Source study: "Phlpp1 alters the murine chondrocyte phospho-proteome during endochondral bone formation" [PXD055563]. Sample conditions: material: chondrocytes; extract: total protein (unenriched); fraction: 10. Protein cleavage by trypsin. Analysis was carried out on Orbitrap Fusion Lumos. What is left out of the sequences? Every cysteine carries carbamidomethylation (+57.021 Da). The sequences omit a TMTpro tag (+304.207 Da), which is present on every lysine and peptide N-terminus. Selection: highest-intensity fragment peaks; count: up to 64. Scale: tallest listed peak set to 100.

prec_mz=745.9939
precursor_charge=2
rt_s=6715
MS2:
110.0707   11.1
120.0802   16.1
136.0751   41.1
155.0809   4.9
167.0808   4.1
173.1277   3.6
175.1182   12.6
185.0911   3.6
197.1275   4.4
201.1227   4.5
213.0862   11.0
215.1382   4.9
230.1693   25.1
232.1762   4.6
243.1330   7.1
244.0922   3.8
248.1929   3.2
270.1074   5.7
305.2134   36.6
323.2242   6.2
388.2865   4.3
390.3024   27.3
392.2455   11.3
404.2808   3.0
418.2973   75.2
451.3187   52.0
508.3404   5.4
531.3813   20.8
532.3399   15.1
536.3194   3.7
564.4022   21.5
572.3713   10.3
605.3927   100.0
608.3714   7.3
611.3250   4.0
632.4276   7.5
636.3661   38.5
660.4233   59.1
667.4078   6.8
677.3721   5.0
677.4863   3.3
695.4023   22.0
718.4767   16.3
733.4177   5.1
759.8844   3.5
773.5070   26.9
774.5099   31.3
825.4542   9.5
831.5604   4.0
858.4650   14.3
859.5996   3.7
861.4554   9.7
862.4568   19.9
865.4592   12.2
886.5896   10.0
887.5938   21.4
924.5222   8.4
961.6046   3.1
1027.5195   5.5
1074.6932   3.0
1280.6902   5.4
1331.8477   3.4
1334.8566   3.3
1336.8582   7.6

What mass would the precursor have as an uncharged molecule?
Taking the proton mass 1.00728 off the m/z and then multiplying by 2 gives 1489.973 Da.

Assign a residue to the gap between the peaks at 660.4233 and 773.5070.
The residue mass of leucine or isoleucine (L/I) is 113.0841, which matches the gap of 113.0837.

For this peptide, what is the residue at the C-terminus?
Lysine, written K.

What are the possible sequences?
LLELLPGK (0.99)

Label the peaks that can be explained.
155.0809 (internal PG), 215.1382 (internal LE-CO), 243.1330 (internal LE), 305.2134 (intact tag), 390.3024 (a1), 418.2973 (b1), 451.3187 (y1), 508.3404 (y2), 531.3813 (b2), 605.3927 (y3), 632.4276 (a3), 660.4233 (b3), 718.4767 (y4), 773.5070 (b4), 831.5604 (y5), 886.5896 (b5)